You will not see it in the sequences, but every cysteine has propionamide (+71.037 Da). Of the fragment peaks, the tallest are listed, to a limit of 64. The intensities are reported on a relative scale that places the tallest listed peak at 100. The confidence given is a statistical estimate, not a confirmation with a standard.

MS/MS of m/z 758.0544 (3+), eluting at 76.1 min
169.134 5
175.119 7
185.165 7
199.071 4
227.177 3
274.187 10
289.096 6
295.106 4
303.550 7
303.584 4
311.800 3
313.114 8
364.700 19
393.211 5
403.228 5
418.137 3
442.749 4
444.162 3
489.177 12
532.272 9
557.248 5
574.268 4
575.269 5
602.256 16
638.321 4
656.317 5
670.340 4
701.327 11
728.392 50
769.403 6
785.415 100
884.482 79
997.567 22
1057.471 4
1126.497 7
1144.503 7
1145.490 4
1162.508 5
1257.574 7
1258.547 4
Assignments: 175.119 [y1 +R]; 274.187 [y2 +V]; 403.228 [y3 +E]; 532.272 [y4 +E]; 728.392 [y6 +PV]; 364.700 [y6^2+]; 785.415 [y7 +G]; 393.211 [y7^2+]; 884.482 [y8 +V]; 442.749 [y8^2+]; 997.567 [y9 +I]; 289.096 [b3 +GGC]; 418.137 [b4 +E]; 489.177 [b5 +A]; 602.256 [b6 +I]; 701.327 [b7 +V]; 1162.508 [b12]; 1057.471 [b11-18]; 1144.503 [b12-18]; 1257.574 [b13-18]; 574.268 [a6]; 227.177 [LI internal]
Putative peptide: GGCEAIVDTGTSLIVGPVEEVR
Assignment confidence: 99%
Not ruled out: none
Formula: C96H162N26O35S; Mass error: -0.1 ppm; Bonds covered: 14 of 21; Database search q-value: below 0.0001; Measured neutral mass: 2271.141 Da; Residues the ladder does not order: G1-C3, D8-S12, P17-V18

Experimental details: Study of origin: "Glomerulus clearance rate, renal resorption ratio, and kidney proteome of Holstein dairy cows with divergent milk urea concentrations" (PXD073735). Sample origin: Bos taurus. Sample details: strain: German Holstein; material: kidney cortex and medulla; medium: total mixed ration, 15% crude protein. Enzyme used for proteolysis: trypsin. Data acquired on Q Exactive HF.